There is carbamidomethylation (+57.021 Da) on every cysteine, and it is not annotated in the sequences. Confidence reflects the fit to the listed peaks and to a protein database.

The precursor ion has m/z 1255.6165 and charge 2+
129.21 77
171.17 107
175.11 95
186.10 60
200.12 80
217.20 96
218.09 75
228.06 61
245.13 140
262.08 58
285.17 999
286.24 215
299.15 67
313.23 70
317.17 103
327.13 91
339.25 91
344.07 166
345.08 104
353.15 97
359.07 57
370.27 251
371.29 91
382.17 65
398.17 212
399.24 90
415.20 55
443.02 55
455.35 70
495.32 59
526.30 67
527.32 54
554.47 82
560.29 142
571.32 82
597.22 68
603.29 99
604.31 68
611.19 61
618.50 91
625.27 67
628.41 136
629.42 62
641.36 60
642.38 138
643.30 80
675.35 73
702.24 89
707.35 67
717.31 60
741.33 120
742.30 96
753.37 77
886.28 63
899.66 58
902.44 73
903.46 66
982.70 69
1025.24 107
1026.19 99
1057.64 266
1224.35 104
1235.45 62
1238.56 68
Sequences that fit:
#1 VANLPFVGSDVLSSAACM(+15.99)DKDVAK (0.90)
Modified residues: oxidation on M18 | Elemental formula: C107H176N28O37S2 | Error: -0.3 ppm | Explained intensity: 37% | Bond coverage: 9 of 23 | Precursor neutral mass: 2509.218 Da | Order not shown by the fragments: V1-A2, G8-M18, K20-D21, V22-K24
Fragment annotation:
317.17: y3
560.29: y5
675.35: y6
171.17: b2
285.17: b3
398.17: b4
495.32: b5
642.38: b6
741.33: b7
129.21: y1-H2O
200.12: y2-H2O
299.15: y3-H2O
415.20: y4-NH3
625.27: b6-NH3
370.27: a4

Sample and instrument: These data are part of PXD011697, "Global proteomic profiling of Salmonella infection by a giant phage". The sample originates from Salmonella phage SPN3US. The sample: material: cells; medium: M9CA medium with glucose. The digesting enzyme was trypsin. Instrument = Orbitrap Fusion Lumos. Low-resolution MS/MS; allow 0.5 m/z on fragment masses.